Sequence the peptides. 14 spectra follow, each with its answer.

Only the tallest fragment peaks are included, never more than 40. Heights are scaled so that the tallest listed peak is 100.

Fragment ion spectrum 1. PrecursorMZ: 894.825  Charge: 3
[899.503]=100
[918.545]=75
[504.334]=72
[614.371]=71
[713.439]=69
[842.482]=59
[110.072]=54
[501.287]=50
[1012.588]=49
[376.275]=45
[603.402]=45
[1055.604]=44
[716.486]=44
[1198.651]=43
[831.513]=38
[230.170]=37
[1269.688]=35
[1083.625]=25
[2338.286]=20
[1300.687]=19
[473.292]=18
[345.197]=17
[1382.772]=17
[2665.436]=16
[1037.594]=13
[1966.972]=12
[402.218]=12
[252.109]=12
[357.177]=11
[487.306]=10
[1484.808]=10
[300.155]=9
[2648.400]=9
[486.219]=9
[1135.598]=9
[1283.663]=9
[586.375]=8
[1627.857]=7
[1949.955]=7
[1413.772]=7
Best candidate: (tmt)-DGVIVEGLADALMNHSDLVQK(tmt) (near certain)
PTMs: a TMT 6/10/11-plex tag on the N-terminus and a TMT 6/10/11-plex tag on K21
Share of listed intensity explained: 95%
Assignments: b7 (899.503), y6 (918.545), y2 (504.334), b4 (614.371), b5 (713.439), b6 (842.482), immonium H (110.072), b3 (501.287), b8 (1012.588), y1 (376.275), y3 (603.402), y7 (1055.604), y4 (716.486), b10 (1198.651), y5 (831.513), tag ion (230.170), b11 (1269.688), b9 (1083.625), y9 (1300.687), a3 (473.292), b1 (345.197), b12 (1382.772), y7-H2O (1037.594), b17 (1966.972), b2 (402.218), internal NH (252.109), internal GLAD (357.177), y2-NH3 (487.306), y11 (1484.808), internal EGL (300.155), y9-NH3 (1283.663), y3-NH3 (586.375), b14 (1627.857), b17-NH3 (1949.955), y10 (1413.772)

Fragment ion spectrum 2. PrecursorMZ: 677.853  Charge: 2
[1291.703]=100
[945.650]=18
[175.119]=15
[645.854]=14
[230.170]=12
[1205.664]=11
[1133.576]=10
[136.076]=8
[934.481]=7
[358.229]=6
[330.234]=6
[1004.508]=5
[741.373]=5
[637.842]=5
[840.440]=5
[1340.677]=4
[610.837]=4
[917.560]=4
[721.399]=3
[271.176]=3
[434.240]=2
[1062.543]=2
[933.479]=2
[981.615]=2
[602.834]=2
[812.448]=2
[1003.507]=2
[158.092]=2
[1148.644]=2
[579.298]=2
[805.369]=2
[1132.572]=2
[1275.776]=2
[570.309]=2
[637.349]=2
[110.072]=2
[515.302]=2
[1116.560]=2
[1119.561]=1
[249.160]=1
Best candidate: (tmt)-QM(ox)ENGVYLR (near certain)
PTMs: a TMT 6/10/11-plex tag on the N-terminus and oxidation on M2
Share of listed intensity explained: 32%
Assignments: y1 (175.119), precursor-CH4SO^2 (645.854), tag ion (230.170), immonium Y (136.076), b1 (358.229), a1 (330.234), b5-CH4SO (741.373), b6-CH4SO (840.440), y6 (721.399), y2-NH3 (271.176), y3-NH3 (434.240), y8-CH4SO (933.479), b7-CH4SO (1003.507), y1-NH3 (158.092), b5 (805.369), b3-CH4SO (570.309)

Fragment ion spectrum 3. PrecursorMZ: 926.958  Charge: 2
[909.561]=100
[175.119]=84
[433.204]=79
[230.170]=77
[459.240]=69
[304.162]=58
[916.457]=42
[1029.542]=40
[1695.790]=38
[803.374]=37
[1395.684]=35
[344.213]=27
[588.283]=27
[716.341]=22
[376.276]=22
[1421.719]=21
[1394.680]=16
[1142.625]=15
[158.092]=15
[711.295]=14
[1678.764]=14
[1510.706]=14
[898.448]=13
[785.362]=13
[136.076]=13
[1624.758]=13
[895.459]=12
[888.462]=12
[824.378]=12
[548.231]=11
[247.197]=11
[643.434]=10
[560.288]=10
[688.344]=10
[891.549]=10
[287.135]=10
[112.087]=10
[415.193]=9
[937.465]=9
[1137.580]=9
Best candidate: (tmt)-NDEQSLLLYDEER (near certain)
PTMs: a TMT 6/10/11-plex tag on the N-terminus
Share of listed intensity explained: 72%
Assignments: y1 (175.119), y3 (433.204), tag ion (230.170), b2 (459.240), y2 (304.162), b6 (916.457), b7 (1029.542), b5 (803.374), b1 (344.213), b3 (588.283), b4 (716.341), y11 (1394.680), b8 (1142.625), y1-NH3 (158.092), y5 (711.295), b6-H2O (898.448), b5-H2O (785.362), immonium Y (136.076), a6 (888.462), y6 (824.378), y4 (548.231), a3 (560.288), a4 (688.344), y2-NH3 (287.135), immonium R-NH3 (112.087), y3-H2O (415.193), y7 (937.465), y9 (1137.580)

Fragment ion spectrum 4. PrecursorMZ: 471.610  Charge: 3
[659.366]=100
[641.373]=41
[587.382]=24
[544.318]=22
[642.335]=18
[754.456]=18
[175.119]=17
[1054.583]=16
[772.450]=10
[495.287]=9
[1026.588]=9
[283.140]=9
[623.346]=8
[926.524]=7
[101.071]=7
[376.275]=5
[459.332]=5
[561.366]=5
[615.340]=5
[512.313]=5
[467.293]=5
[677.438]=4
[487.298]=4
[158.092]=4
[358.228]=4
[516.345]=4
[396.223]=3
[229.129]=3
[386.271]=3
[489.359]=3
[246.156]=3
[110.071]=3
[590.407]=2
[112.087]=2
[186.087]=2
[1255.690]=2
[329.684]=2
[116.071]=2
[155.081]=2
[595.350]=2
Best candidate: (tmt)-RGTDLPGQIAR (near certain)
PTMs: a TMT 6/10/11-plex tag on the N-terminus
Share of listed intensity explained: 76%
Assignments: b4 (659.366), y6 (641.373), y5 (544.318), b4-NH3 (642.335), y7 (754.456), y1 (175.119), b8 (1054.583), b5 (772.450), a8 (1026.588), internal PGQ (283.140), b7 (926.524), immonium Q (101.071), y4 (487.298), y1-NH3 (158.092), a3 (516.345), internal LPGQ (396.223), y2-NH3 (229.129), b1 (386.271), y2 (246.156), immonium R-NH3 (112.087), internal GQ (186.087), internal PG (155.081)

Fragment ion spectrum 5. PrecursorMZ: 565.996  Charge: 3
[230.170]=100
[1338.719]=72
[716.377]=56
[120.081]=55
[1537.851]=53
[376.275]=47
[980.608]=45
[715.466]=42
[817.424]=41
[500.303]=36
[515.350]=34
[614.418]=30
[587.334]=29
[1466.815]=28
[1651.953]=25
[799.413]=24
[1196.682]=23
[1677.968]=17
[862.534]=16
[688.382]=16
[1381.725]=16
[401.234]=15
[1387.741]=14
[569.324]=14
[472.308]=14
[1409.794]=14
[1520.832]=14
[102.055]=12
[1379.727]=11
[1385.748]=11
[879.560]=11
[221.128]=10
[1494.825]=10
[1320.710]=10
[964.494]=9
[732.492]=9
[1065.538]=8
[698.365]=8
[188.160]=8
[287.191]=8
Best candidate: (tmt)-GGGVSETFTVRK(tmt) (near certain)
PTMs: a TMT 6/10/11-plex tag on the N-terminus and a TMT 6/10/11-plex tag on K12
Share of listed intensity explained: 72%
Assignments: tag ion (230.170), b6 (716.377), immonium F (120.081), y1 (376.275), y6 (980.608), y4-NH3 (715.466), b7 (817.424), b4 (500.303), y2-NH3 (515.350), y3-NH3 (614.418), b5 (587.334), b7-H2O (799.413), y8 (1196.682), y5-NH3 (862.534), a6 (688.382), b3 (401.234), b5-H2O (569.324), a4 (472.308), y11 (1409.794), immonium E (102.055), y5 (879.560), b11 (1320.710), b8 (964.494), y4 (732.492), b9 (1065.538), b6-H2O (698.365), b1 (287.191)

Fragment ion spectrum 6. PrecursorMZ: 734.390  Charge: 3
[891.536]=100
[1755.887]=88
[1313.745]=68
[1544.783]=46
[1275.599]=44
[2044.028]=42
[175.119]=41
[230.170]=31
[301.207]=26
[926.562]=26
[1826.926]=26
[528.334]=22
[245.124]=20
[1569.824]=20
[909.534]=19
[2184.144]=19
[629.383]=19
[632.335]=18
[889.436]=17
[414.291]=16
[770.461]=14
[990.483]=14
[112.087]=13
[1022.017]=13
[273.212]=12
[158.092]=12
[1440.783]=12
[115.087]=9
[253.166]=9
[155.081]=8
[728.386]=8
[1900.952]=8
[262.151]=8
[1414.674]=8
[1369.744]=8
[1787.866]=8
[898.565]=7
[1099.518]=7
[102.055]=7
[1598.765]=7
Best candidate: (tmt)-AINEIRPGMTGAEADAISR (near certain)
PTMs: a TMT 6/10/11-plex tag on the N-terminus
Share of listed intensity explained: 68%
Assignments: b15 (1755.887), y15 (1544.783), y13 (1275.599), y1 (175.119), tag ion (230.170), b1 (301.207), b6 (926.562), b16 (1826.926), b3 (528.334), y2-NH3 (245.124), b13 (1569.824), b6-NH3 (909.534), y6 (632.335), y9 (889.436), b2 (414.291), b5 (770.461), y10 (990.483), immonium R-NH3 (112.087), a1 (273.212), y1-NH3 (158.092), b12 (1440.783), internal PG (155.081), precursor-H2O^3 (728.386), y18 (1900.952), y2 (262.151), y14-NH3 (1414.674), b11 (1369.744), y17 (1787.866), a6 (898.565), immonium E (102.055)

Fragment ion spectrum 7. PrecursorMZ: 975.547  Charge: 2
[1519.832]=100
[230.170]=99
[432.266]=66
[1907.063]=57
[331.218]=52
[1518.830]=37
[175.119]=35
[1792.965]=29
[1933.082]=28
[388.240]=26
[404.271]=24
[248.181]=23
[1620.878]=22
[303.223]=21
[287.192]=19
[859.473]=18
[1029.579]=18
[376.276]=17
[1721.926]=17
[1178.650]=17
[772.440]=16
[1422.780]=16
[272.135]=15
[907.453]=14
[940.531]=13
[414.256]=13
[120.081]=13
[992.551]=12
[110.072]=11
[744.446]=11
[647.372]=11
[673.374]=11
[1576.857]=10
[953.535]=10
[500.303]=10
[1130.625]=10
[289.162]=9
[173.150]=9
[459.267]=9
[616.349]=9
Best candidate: (tmt)-TTPSGVSVATFTLAVNR (near certain)
PTMs: a TMT 6/10/11-plex tag on the N-terminus
Share of listed intensity explained: 55%
Assignments: tag ion (230.170), b2 (432.266), b1 (331.218), y15 (1518.830), y1 (175.119), a2 (404.271), a1 (303.223), b7 (859.473), b9 (1029.579), y11 (1178.650), b6 (772.440), y2-NH3 (272.135), b8-H2O (940.531), b2-H2O (414.256), immonium F (120.081), y9 (992.551), a6 (744.446), b5 (673.374), b10 (1130.625), y2 (289.162), y4 (459.267), b4 (616.349)

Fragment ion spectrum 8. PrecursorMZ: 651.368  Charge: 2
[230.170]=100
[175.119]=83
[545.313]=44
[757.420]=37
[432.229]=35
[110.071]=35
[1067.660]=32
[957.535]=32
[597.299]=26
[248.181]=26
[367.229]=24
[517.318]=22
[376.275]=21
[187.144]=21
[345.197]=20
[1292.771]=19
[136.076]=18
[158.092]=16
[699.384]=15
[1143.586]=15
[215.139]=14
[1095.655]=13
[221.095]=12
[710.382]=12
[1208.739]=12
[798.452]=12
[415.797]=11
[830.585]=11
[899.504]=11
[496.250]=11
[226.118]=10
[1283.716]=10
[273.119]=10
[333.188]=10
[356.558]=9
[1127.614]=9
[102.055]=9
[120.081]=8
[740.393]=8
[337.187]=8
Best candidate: (tmt)-DSIPGVTIDR (near certain)
PTMs: a TMT 6/10/11-plex tag on the N-terminus
Share of listed intensity explained: 57%
Assignments: tag ion (230.170), y1 (175.119), b3 (545.313), y7 (757.420), b2 (432.229), y9 (957.535), a3 (517.318), internal TI-CO (187.144), b1 (345.197), y1-NH3 (158.092), b5 (699.384), internal TI (215.139), b6 (798.452), b7 (899.504), y2-NH3 (273.119), b9 (1127.614), y7-NH3 (740.393)

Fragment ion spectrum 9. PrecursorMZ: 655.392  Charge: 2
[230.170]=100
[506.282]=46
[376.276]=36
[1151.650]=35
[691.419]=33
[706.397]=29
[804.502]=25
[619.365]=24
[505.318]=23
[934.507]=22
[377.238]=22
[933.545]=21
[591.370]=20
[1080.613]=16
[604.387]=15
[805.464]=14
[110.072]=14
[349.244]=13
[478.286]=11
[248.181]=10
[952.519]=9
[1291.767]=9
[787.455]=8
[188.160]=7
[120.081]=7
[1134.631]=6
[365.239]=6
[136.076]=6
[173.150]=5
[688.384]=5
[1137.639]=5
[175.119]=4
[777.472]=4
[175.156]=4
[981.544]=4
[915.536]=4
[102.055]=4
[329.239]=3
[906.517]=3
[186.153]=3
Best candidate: (tmt)-FELSVEK(tmt) (near certain)
PTMs: a TMT 6/10/11-plex tag on the N-terminus and a TMT 6/10/11-plex tag on K7
Share of listed intensity explained: 77%
Assignments: tag ion (230.170), b2 (506.282), y1 (376.276), y4 (691.419), b4 (706.397), y5 (804.502), b3 (619.365), y2 (505.318), b6 (934.507), b1 (377.238), y6 (933.545), a3 (591.370), y3 (604.387), b5 (805.464), a1 (349.244), a2 (478.286), b5-H2O (787.455), immonium F (120.081), b4-H2O (688.384), a5 (777.472), y6-H2O (915.536), immonium E (102.055), a6 (906.517)

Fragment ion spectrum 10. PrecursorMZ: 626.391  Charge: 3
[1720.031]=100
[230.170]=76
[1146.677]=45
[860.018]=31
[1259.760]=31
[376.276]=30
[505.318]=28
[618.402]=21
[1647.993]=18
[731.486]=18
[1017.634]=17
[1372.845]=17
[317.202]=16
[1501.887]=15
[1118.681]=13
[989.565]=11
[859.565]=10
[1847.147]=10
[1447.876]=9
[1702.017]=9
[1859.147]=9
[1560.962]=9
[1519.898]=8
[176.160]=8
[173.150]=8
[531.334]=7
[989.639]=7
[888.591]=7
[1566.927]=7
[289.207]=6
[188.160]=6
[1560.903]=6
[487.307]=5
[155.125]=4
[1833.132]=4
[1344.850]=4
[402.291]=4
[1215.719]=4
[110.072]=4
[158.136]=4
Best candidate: (tmt)-SLTK(tmt)EELIEK(tmt) (near certain)
PTMs: a TMT 6/10/11-plex tag on the N-terminus, a TMT 6/10/11-plex tag on K4 and a TMT 6/10/11-plex tag on K10
Share of listed intensity explained: 61%
Assignments: tag ion (230.170), b6 (1146.677), b7 (1259.760), y1 (376.276), y2 (505.318), y3 (618.402), y4 (731.486), b5 (1017.634), b8 (1372.845), b1 (317.202), b9 (1501.887), a6 (1118.681), y6 (989.565), y8 (1447.876), y9 (1560.962), b3 (531.334), a5 (989.639), b4 (888.591), a1 (289.207), y2-H2O (487.307), a8 (1344.850), a2 (402.291)

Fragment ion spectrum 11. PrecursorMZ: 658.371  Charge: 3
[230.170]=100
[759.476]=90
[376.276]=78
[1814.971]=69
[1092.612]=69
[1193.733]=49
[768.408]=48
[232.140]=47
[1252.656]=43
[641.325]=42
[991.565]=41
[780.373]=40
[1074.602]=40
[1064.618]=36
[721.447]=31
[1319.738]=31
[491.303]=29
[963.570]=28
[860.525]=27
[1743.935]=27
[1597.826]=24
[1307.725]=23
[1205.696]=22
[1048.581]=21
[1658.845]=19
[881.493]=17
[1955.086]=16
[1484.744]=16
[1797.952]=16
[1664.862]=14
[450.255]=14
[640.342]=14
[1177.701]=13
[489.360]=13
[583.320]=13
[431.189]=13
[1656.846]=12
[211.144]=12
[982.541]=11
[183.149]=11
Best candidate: (tmt)-K(tmt)GDTMTINYDK(tmt) (very likely)
PTMs: a TMT 6/10/11-plex tag on the N-terminus, a TMT 6/10/11-plex tag on K1 and a TMT 6/10/11-plex tag on K11
Share of listed intensity explained: 55%
Assignments: tag ion (230.170), b3 (759.476), y1 (376.276), b6 (1092.612), y4 (768.408), b5 (991.565), b6-H2O (1074.602), a6 (1064.618), b8 (1319.738), y2 (491.303), a5 (963.570), b4 (860.525), b10 (1597.826), b7 (1205.696), y5 (881.493), a7 (1177.701), y6 (982.541)

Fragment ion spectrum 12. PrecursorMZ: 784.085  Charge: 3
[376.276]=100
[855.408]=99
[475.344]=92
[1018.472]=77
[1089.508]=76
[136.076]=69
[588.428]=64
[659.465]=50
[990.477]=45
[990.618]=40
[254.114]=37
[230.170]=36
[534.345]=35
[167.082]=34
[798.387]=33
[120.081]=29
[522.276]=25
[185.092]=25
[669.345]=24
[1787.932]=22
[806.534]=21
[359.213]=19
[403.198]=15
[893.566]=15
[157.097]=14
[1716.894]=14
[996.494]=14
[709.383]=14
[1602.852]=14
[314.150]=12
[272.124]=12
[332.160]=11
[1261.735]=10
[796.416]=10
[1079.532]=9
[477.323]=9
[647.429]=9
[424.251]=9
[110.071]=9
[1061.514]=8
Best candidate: (tmt)-EYFEGYAPSSPSFALVK(tmt) (near certain)
PTMs: a TMT 6/10/11-plex tag on the N-terminus and a TMT 6/10/11-plex tag on K17
Share of listed intensity explained: 86%
Assignments: y1 (376.276), b5 (855.408), y2 (475.344), b6 (1018.472), b7 (1089.508), immonium Y (136.076), y3 (588.428), y4 (659.465), a6 (990.477), y7 (990.618), internal PSS-H2O (254.114), tag ion (230.170), internal PS-H2O (167.082), b4 (798.387), immonium F (120.081), b2 (522.276), internal PS (185.092), b3 (669.345), y5 (806.534), b1 (359.213), internal PSFA (403.198), y6 (893.566), internal PS-CO (157.097), internal PSS (272.124), internal YAP (332.160), y10 (1261.735), a7 (1061.514)

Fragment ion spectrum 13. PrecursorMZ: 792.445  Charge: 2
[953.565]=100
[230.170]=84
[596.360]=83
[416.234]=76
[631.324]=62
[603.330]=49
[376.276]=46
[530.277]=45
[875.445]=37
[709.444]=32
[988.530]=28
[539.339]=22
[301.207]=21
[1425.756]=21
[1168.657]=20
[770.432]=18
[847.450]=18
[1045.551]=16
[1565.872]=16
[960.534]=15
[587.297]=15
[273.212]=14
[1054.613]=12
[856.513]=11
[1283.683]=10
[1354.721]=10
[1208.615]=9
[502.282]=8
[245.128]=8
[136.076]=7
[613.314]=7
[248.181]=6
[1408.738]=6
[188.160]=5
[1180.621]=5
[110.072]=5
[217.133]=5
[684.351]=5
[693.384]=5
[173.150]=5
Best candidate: (tmt)-ADNTPFIGYK(tmt) (near certain)
PTMs: a TMT 6/10/11-plex tag on the N-terminus and a TMT 6/10/11-plex tag on K10
Share of listed intensity explained: 88%
Assignments: y6 (953.565), tag ion (230.170), y3 (596.360), b2 (416.234), b4 (631.324), a4 (603.330), y1 (376.276), b3 (530.277), b6 (875.445), y4 (709.444), b7 (988.530), y2 (539.339), b1 (301.207), y8 (1168.657), a6 (847.450), b8 (1045.551), a7 (960.534), a1 (273.212), y7 (1054.613), y5 (856.513), y9 (1283.683), b9 (1208.615), a3 (502.282), internal PF (245.128), immonium Y (136.076), b4-H2O (613.314), a9 (1180.621), internal PF-CO (217.133)

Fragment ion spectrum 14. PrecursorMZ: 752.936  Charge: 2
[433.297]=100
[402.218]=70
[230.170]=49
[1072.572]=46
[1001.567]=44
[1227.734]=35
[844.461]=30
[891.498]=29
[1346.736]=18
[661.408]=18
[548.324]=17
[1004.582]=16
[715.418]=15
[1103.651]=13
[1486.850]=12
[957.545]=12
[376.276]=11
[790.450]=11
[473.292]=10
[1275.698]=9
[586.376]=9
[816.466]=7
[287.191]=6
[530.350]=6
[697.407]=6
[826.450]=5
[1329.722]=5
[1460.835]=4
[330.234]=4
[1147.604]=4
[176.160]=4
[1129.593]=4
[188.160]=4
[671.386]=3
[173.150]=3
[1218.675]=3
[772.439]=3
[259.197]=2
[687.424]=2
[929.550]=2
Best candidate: (tmt)-GDVITELDGK(tmt) (near certain)
PTMs: a TMT 6/10/11-plex tag on the N-terminus and a TMT 6/10/11-plex tag on K10
Share of listed intensity explained: 75%
Assignments: y2 (433.297), b2 (402.218), tag ion (230.170), b8 (1072.572), b6 (844.461), y6 (891.498), y4 (661.408), y3 (548.324), y7 (1004.582), b5 (715.418), y8 (1103.651), b7 (957.545), y1 (376.276), y5 (790.450), a3 (473.292), a6 (816.466), b1 (287.191), b5-H2O (697.407), b6-H2O (826.450), b9 (1129.593), y9 (1218.675), y5-H2O (772.439), a1 (259.197), a5 (687.424), a7 (929.550)

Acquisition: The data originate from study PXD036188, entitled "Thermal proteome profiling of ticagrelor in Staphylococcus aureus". Sample: Staphylococcus aureus. The enzyme used for digestion was trypsin. MS used: Q Exactive.